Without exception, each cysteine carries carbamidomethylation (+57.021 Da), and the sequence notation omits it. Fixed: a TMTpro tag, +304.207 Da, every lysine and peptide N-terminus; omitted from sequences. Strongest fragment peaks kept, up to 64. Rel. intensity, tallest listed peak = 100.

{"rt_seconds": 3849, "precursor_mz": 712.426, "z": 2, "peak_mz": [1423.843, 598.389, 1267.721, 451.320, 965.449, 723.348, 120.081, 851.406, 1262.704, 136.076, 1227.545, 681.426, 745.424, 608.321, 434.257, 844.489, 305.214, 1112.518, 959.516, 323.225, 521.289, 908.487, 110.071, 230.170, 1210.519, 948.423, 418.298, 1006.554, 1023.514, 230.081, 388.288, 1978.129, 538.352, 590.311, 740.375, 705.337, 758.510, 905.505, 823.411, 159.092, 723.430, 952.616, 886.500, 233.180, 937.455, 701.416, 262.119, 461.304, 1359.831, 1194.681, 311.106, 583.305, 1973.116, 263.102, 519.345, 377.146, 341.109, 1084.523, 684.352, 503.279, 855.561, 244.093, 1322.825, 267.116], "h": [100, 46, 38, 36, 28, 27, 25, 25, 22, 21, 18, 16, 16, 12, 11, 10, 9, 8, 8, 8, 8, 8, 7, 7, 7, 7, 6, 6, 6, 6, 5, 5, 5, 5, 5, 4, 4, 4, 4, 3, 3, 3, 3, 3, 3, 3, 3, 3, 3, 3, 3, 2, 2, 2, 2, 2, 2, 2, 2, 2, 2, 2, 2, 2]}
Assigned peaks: 120.081 imm F, 136.076 imm Y, 305.214 whole tag, 418.298 b(1), 451.320 y(1), 519.345 b(2), 538.352 y(2), 701.416 y(3), 723.430 b(4), 886.500 b(5), 905.505 y(5), 1006.554 y(6), 1423.843 precursor
First choice: LTGFYSK 0.60

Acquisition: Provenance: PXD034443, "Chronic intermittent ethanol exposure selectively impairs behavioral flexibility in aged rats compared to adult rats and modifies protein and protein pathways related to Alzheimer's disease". The sample was obtained from Rattus norvegicus. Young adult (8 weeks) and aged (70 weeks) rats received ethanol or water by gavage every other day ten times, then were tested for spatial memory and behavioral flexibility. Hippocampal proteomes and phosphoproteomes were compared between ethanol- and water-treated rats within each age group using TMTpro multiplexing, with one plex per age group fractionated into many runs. Recorded for this sample: material: hippocampus; time: young adult (8 weeks old at start); tmt mix: ethanol gavage and water gavage rats; fraction: 20. The protease used was trypsin. Instrument: Q Exactive HF.